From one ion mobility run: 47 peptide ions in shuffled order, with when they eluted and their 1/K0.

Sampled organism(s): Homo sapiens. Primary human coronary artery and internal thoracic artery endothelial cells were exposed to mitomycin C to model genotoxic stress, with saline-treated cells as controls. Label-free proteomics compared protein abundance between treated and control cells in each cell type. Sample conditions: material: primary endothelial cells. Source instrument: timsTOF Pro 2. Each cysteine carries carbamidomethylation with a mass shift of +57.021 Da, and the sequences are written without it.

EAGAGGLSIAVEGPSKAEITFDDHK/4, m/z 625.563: 38.3 min, 1/K0 0.936
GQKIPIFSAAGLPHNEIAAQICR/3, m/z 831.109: 45.0 min, 1/K0 1.087
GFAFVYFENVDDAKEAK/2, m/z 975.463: 47.8 min, 1/K0 1.223
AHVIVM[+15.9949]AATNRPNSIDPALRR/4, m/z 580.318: 19.3 min, 1/K0 0.883
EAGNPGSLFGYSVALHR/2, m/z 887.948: 41.4 min, 1/K0 1.176
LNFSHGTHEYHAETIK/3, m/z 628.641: 13.2 min, 1/K0 0.971
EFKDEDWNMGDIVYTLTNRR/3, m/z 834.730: 55.3 min, 1/K0 1.044
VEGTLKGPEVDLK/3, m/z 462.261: 22.3 min, 1/K0 0.790
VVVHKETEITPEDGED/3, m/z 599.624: 13.1 min, 1/K0 0.811
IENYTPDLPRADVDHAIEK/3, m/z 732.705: 29.2 min, 1/K0 0.954
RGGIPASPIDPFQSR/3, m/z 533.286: 35.6 min, 1/K0 0.783
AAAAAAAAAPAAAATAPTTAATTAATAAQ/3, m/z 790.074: 30.9 min, 1/K0 1.144
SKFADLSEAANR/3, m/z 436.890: 15.8 min, 1/K0 0.746
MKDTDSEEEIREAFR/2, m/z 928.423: 22.2 min, 1/K0 1.182
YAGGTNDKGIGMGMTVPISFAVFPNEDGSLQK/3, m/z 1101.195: 58.7 min, 1/K0 1.111
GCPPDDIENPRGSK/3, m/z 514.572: 10.0 min, 1/K0 0.780
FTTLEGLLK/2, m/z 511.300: 46.1 min, 1/K0 0.845
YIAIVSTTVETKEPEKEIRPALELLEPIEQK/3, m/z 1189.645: 53.8 min, 1/K0 1.250
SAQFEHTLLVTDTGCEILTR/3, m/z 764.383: 43.8 min, 1/K0 0.925
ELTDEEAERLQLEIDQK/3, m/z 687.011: 34.4 min, 1/K0 0.904
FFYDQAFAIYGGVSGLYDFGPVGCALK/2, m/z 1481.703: 62.5 min, 1/K0 1.471
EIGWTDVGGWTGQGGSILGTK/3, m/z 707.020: 53.4 min, 1/K0 0.967
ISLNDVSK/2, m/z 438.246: 17.7 min, 1/K0 0.778
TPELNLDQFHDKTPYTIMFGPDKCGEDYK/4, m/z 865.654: 48.9 min, 1/K0 1.079
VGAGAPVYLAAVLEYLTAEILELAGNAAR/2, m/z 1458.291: 64.9 min, 1/K0 1.518
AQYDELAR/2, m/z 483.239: 12.9 min, 1/K0 0.841
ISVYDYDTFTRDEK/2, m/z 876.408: 31.4 min, 1/K0 1.080
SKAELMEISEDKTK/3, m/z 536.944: 14.8 min, 1/K0 0.851
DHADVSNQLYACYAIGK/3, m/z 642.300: 30.1 min, 1/K0 0.907
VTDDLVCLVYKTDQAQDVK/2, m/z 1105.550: 42.1 min, 1/K0 1.291
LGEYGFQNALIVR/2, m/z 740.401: 45.4 min, 1/K0 1.035
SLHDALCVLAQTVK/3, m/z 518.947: 49.5 min, 1/K0 0.786
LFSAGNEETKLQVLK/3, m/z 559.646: 32.2 min, 1/K0 0.866
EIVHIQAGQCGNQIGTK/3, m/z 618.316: 19.0 min, 1/K0 0.855
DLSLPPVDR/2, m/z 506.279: 30.7 min, 1/K0 0.828
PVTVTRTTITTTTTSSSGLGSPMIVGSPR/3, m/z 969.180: 37.9 min, 1/K0 1.035
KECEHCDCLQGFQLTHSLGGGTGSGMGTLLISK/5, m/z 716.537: 46.2 min, 1/K0 0.992
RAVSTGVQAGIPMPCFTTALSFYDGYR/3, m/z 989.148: 59.5 min, 1/K0 1.014
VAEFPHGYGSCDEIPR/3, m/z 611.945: 25.0 min, 1/K0 0.878
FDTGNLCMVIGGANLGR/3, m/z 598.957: 50.5 min, 1/K0 0.901
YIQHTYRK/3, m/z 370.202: 5.8 min, 1/K0 0.692
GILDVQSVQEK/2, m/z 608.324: 26.9 min, 1/K0 0.934
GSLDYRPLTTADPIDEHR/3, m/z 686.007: 28.9 min, 1/K0 0.906
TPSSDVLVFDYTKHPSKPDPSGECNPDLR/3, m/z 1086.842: 31.4 min, 1/K0 1.172
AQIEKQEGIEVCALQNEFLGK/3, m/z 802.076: 46.2 min, 1/K0 1.046
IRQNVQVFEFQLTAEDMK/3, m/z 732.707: 47.3 min, 1/K0 0.967
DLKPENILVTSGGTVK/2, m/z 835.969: 34.0 min, 1/K0 1.093